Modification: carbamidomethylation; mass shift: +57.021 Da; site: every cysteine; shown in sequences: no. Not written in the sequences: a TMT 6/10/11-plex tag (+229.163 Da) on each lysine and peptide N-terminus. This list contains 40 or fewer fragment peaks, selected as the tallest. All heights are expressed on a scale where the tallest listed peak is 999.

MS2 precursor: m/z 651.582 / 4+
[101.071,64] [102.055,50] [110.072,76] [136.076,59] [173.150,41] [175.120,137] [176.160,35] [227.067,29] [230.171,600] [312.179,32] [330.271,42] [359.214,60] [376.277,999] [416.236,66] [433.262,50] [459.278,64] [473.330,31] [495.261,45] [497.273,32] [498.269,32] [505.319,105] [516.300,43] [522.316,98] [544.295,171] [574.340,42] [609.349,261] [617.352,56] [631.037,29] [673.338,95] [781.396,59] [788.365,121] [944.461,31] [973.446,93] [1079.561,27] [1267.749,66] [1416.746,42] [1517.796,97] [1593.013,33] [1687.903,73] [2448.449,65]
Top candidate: EGQEDQGLTKDYGN(deam)SPLHR
P(correct): 0.98
Modified residues: deamidation on N14 | Molecular formula: C105[13C]8H177N29[15N]2O39 | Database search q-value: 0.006 | Protein: Polypyrimidine tract-binding protein 1 (PTBP1, P26599) | Protein positions: 445-463 | Organism: Homo sapiens
Labelled peaks: 101.071 = Q immonium; 102.055 = E immonium; 110.072 = H immonium; 136.076 = Y immonium; 175.120 = y1; 230.171 = cleaved tag; 312.179 = y2; 359.214 = b1; 416.236 = b2; 516.300 = a3; 522.316 = y4; 544.295 = b3; 574.340 = TKD internal; 609.349 = y5; 673.338 = b4; 781.396 = y7; 788.365 = b5; 944.461 = y8; 973.446 = b7; 1416.746 = y10; 1517.796 = y11; 1687.903 = y13

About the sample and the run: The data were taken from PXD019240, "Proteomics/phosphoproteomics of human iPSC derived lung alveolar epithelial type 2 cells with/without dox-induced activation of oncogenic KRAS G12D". The sample under study is from Homo sapiens. The sample: strain: iPSC line with NKX2-1 GFP and SFTPC tdTomato reporters; material: iPSC-derived alveolar epithelial type 2 cells; genotype: doxycycline-inducible KRAS G12D in AAVS1; extract: whole proteome; tmt mix: doxycycline vs vehicle. Protein digestion was performed with trypsin. Tandem mass spectra were obtained on Q Exactive HF-X. Note that fragments of known charge are reported as if singly charged.